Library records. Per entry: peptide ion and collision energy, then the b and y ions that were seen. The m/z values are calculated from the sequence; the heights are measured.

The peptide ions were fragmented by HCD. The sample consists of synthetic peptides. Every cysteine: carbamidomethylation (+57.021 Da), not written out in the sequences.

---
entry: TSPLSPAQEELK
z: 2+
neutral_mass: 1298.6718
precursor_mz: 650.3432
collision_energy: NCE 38
mzs: [147.113,189.087,260.197,286.140,359.193,407.719,518.282,646.341,717.378,814.430,901.463,1014.547,1111.599]
intensities: [73,29,34,9,8,13,13,16,19,88,100,24,14]
ion: ["y1+","b2+","y2+","b3+","y6++","y7++","y4+","y5+","y6+","y7+","y8+","y9+","y10+"]

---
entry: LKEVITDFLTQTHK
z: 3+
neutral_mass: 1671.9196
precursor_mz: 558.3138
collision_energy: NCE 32
mzs: [147.113,242.186,284.172,307.666,364.208,371.229,385.219,400.232,437.743,495.256,513.278,545.780,602.322,614.326,716.378,727.410,780.425,799.456,874.478,946.524,989.505,1090.553]
intensities: [38,21,18,11,9,17,17,6,12,10,19,10,20,100,29,36,16,24,28,18,15,16]
ion: ["y1+","b2+","y2+","y5++","y6++","b3+","y3+","b7++","y7++","y8++","y4+","y9++","y10++","y5+","y12++","y6+","y13++","b7+","y7+","b8+","y8+","y9+"]

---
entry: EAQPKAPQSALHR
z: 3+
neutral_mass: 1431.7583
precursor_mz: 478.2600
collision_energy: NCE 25
mzs: [156.593,175.119,201.087,213.135,248.653,292.169,312.178,329.146,356.198,404.725,425.262,425.725,440.243,469.241,496.299,504.291,504.759,552.817,554.293,561.301,583.331,616.847,625.330,629.831,652.365,711.390,808.442,850.442,879.480,937.474,1007.574,1008.511,1104.627,1121.595]
intensities: [1,3,4,2,3,5,6,6,1,8,14,1,4,1,10,5,1,100,1,1,30,5,2,1,3,2,7,1,4,1,1,1,1,1]
ion: ["y2++","y1+","b2+","y3++","y4++","y5++","y2+","b3+","y6++","y7++","y3+","b8++","y8++","b9++","y4+","y9++","b10++","y10++","b5+","b11++","y5+","y11++","b6+","b12++","y12++","y6+","y7+","b8+","y8+","b9+","y9+","b10+","y10+","b11+"]

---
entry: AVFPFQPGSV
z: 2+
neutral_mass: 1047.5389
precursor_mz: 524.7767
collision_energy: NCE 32
mzs: [118.086,171.113,205.118,318.181,359.193,487.251,690.361,731.372,878.441]
intensities: [28,45,36,10,100,8,15,15,11]
ion: ["y1+","b2+","y2+","b3+","y4+","y5+","b6+","y7+","y8+"]

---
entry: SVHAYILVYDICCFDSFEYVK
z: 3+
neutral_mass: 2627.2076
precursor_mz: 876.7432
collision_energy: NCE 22
mzs: [147.113,246.181,409.245,442.255,538.287,558.267,581.301,597.760,637.843,671.351,677.776,717.858,734.318,772.388,784.435,791.831,797.873,873.363,883.504,887.415,928.921,1034.483,1046.567,1110.492,1161.594,1192.024,1194.514,1241.558,1274.678,1354.544]
intensities: [38,26,32,8,11,7,56,13,14,12,98,10,41,27,53,12,12,31,85,56,10,42,14,23,100,43,84,9,27,97]
ion: ["y1+","y2+","y3+","b8++","y4+","b5+","b10++","y9++","b11++","b6+","y10++","b12++","y11++","y6+","b7+","y12++","b13++","y13++","b8+","y7+","b15++","y8+","b9+","b18++","b10+","b19++","y9+","b20++","b11+","y10+"]

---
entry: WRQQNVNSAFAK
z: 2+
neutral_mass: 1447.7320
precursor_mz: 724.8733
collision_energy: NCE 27
mzs: [147.113,218.150,343.188,365.218,406.712,436.255,463.733,471.246,507.249,523.287,542.768,616.302,631.834,637.330,651.821,713.348,736.399,812.416,850.442,926.459,978.500,1013.491,1084.528,1106.559,1231.597,1302.634]
intensities: [73,100,13,65,4,20,9,4,31,22,38,24,7,26,16,15,11,29,6,22,4,21,98,18,88,71]
ion: ["y1+","y2+","b2+","y3+","b6++","y4+","b7++","b3+","b8++","y5+","b9++","b10++","y11++","y6+","b11++","b5+","y7+","b6+","y8+","b7+","y9+","b8+","b9+","y10+","b10+","b11+"]

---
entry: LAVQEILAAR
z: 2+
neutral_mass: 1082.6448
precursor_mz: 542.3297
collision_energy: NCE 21
mzs: [175.119,185.128,246.156,284.197,317.193,400.735,412.255,430.277,450.269,485.788,541.298,543.361,654.382,672.404,767.466,800.462,838.503,899.531,909.540,970.568]
intensities: [7,40,12,24,25,17,13,26,100,7,15,28,12,41,8,49,4,21,2,7]
ion: ["y1+","b2+","y2+","b3+","y3+","y7++","b4+","y4+","y8++","y9++","b5+","y5+","b6+","y6+","b7+","y7+","b8+","y8+","b9+","y9+"]